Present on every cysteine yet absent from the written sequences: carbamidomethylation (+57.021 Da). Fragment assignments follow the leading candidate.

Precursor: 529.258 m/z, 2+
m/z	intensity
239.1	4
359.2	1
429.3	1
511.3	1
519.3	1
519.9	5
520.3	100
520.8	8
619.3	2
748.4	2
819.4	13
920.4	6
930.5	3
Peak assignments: 359.2 y3, 619.3 y5, 748.4 y6, 819.4 y7, 920.4 y8, 239.1 b2, 520.3 precursor-H2O 2+
Candidate sequences:
- HTAEMEALR [99%]
Modifications: none; Calculated mass: 1056.5022 Da; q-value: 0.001

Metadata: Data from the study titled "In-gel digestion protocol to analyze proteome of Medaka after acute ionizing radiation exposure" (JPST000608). The protease used was trypsin. The fragment scans are low resolution (about ±0.5 m/z).